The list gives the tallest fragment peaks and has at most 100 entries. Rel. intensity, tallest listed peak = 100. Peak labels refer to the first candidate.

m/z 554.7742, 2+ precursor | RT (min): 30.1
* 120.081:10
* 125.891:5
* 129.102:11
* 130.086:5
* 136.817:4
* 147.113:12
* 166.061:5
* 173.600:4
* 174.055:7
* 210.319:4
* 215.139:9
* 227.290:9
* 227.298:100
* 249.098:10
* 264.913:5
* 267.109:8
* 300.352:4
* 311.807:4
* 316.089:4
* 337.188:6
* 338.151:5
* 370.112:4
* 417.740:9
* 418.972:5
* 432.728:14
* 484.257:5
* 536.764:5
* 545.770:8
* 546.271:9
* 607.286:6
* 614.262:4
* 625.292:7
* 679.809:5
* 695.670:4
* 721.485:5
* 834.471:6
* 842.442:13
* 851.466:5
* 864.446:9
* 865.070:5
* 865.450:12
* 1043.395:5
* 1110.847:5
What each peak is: y1 +K 147.113, y2 +W[Trp->Kynurenin] 337.188, y3 +F 484.257, y7 842.442, b2 +EH 267.109, b6 625.292, y1-H2O 129.102, y1-NH3 130.086, b2-H2O 249.098, b6-H2O 607.286, parent-H2O^2 545.770, imm(F) 120.081, parent-H2O^2 isotope 546.271
What it could be:
* EHSSLAFW[Trp->Kynurenin]K, 90%
Mods: oxidation to kynurenine on W8 | Bond coverage: 4 of 8 | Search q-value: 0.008 | From protein: Beta-2-glycoprotein 1 (APOH, P02749) | Organism: Homo sapiens | Observed mass: 1107.534 Da

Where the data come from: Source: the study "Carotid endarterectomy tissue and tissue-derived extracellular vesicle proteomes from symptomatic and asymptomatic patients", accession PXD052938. Source species: Homo sapiens. For digestion, trypsin was used. Acquisition: HCD on Orbitrap Exploris 480.